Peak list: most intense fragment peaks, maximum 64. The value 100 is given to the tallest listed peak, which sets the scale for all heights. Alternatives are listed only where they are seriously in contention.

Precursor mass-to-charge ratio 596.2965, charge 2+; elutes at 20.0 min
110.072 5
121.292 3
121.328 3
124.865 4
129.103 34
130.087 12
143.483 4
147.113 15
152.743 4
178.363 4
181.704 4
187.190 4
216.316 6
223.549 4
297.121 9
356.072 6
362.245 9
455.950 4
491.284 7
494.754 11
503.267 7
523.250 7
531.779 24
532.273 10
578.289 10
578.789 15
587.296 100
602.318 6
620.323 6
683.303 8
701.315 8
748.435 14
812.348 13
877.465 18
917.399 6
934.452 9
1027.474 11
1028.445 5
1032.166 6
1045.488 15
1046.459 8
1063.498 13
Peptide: EGQEKEESKK (confident, 99%)
Chemical formula: C48H82N14O21
Calculated mass: 1190.5779 Da
Mass error: +0.5 ppm
Cleavages seen: 9 of 9
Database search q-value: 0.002
From protein: 26S proteasome non-ATPase regulatory subunit 7 (PSMD7, P51665)
Position in protein: 289-298
Precursor neutral mass: 1190.578 Da
Matched peaks: 129.10: y1-H2O, 130.09: y1-NH3, 147.11: y1, 297.12: b3-H2O, 362.25: y3, 491.28: y4, 494.75: y8-NH3^2, 503.27: y8^2, 523.25: b9^2, 531.78: y9^2, 587.30: precursor-H2O^2, 602.32: y5-H2O, 620.32: y5, 683.30: b6-H2O, 701.32: b6, 748.44: y6, 812.35: b7-H2O, 877.47: y7, 917.40: b8, 1027.47: b9-H2O, 1028.45: b9-NH3, 1045.49: b9

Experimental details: Biological source: Homo sapiens. Conditions of this sample: strain: Huh7.5; material: hepatoma cells; treatment: transfected with eYFP-ATZ; extract: GFP-Trap pull-down of eYFP-ATZ. Digestion was done with trypsin. How were the ions fragmented? By HCD.